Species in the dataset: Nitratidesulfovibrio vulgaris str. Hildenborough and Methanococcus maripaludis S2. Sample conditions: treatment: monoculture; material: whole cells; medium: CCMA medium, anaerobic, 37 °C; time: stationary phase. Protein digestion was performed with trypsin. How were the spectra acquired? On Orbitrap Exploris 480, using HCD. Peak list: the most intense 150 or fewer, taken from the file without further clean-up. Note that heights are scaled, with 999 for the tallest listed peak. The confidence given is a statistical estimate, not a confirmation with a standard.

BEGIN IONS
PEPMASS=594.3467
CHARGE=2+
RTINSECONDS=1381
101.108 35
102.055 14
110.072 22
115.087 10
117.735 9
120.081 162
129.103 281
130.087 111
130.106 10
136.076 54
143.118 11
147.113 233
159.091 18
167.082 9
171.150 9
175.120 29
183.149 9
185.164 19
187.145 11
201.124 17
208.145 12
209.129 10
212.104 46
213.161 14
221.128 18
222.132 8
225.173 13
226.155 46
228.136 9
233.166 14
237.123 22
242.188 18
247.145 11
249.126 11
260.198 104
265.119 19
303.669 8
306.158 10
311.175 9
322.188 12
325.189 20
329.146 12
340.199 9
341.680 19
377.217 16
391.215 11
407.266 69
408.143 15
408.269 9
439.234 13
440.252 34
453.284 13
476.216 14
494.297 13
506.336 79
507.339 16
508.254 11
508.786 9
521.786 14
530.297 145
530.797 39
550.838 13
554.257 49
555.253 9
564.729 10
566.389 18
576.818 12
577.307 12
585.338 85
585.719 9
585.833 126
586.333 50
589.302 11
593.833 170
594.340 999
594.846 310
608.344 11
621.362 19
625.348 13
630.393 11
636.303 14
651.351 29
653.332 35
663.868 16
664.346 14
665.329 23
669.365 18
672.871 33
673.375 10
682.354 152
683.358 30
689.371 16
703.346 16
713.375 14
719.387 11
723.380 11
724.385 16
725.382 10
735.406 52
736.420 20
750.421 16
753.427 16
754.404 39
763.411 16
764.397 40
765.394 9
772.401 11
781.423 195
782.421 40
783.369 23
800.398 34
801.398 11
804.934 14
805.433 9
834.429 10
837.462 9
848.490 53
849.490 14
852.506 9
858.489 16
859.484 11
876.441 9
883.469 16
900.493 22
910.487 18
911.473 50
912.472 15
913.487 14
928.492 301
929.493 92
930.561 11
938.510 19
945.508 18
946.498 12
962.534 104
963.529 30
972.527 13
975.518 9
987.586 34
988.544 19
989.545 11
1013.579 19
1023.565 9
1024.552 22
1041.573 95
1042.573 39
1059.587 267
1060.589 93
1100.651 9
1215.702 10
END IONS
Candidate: KPNLNDVFIK
Probability: 99%
Modifications: none
Precursor mass error: +6.6 ppm
Intensity explained: 78%
Backbone bonds with an ion: 9 of 9
Protein match: ABC transporter ATP binding protein family member (MMP0167, Q6M0V1)
Organism: Methanococcus maripaludis
Neutral mass: 1186.679 Da
Residues the ladder does not order: none
Peak annotations:
y1: 147.11
y2: 260.20
y3: 407.27
y4: 506.34
y5: 621.36
y6: 735.41
y7: 848.49
y8: 962.53
y9: 1059.59
y9(2+): 530.30
b2: 226.16
b3: 340.20
b4: 453.28
b6: 682.35
b6(2+): 341.68
b7: 781.42
b7(2+): 391.22
b8: 928.49
b9: 1041.57
y1-H2O: 129.10
y1-NH3: 130.09
y2-H2O: 242.19
y8-NH3: 945.51
y9-NH3(2+): 521.79
b2-H2O: 208.15
b2-NH3: 209.13
b3-H2O: 322.19
b6-H2O: 664.35
b6-NH3: 665.33
b7-H2O: 763.41
b7-NH3: 764.40
b8-H2O: 910.49
b8-NH3: 911.47
b9-H2O: 1023.57
b9-NH3: 1024.55
a1: 101.11
a7: 753.43
a8: 900.49
a9: 1013.58
prec-H2O(2+): 585.34
prec-NH3(2+): 585.83
prec(2+): 594.34
internal PN: 212.10
internal NL: 228.14
internal VF: 247.15
internal PNL: 325.19
internal NDV: 329.15
internal PNLN: 439.23
internal NDVF: 476.22
internal PNLND: 554.26
imm F: 120.08
y1-H2O M+1: 130.11
y3 M+1: 408.27
y4 M+1: 507.34
y9(2+) M+1: 530.80
prec-NH3(2+) M+1: 586.33
prec(2+) M+1: 594.85
b6 M+1: 683.36
b7-NH3 M+1: 765.39
b7 M+1: 782.42
y7 M+1: 849.49
b8-NH3 M+1: 912.47
b8 M+1: 929.49
y8 M+1: 963.53
b9 M+1: 1042.57
y9 M+1: 1060.59